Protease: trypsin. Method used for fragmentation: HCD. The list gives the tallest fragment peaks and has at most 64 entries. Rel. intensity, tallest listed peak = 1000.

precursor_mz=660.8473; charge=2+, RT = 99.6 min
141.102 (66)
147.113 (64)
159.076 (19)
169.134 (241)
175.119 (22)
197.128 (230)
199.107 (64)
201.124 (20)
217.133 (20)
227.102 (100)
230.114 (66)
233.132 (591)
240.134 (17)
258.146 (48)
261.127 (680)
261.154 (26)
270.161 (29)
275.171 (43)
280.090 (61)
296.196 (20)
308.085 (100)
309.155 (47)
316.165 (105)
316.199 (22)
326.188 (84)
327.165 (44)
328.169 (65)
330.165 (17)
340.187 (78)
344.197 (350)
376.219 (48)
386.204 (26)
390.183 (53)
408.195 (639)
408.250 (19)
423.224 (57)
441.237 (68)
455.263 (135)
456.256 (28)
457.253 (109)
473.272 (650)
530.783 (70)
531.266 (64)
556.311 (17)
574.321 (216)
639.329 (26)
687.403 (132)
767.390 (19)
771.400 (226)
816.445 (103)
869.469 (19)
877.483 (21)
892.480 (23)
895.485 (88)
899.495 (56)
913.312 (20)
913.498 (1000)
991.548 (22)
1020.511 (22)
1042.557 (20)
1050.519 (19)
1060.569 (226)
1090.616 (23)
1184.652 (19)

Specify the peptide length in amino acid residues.
Peptide length = 11 residues.

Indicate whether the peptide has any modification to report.
Yes, list oxidation on M1.

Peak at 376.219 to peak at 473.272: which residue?
The difference is 97.053, which corresponds to proline (P), residue mass 97.053.

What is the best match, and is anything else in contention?
M[Oxidation]LFPEITPTQK
Confidence: confident, 99%
Not ruled out: none

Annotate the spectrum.
913.498 (y8+); 261.127 (b2+); 473.272 (y4+); 408.195 (b3+); 233.132 (a2+); 344.197 (b3-CH4SO+); 197.128 (b2-CH4SO+); 1060.569 (y9+); 574.321 (y5+); 455.263 (y4-H2O+); 687.403 (y6+); 457.253 (y8++); 816.445 (y7+); 227.102 (int. PE); 895.485 (y8-H2O+); 340.187 (int. PEI); 530.783 (y9++); 441.237 (int. PEIT); 230.114 (int. TQ); 199.107 (int. TP); 147.113 (y1+); 390.183 (b3-H2O+); 376.219 (y3+); 258.146 (y2-NH3+); 309.155 (int. PTQ-H2O); 327.165 (int. PTQ); 275.171 (y2+); 1042.557 (y9-H2O+); 556.311 (y5-H2O+)

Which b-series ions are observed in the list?
b2 and b3.

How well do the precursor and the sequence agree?
The error is +0.4 ppm relative to the theoretical m/z of 660.8470.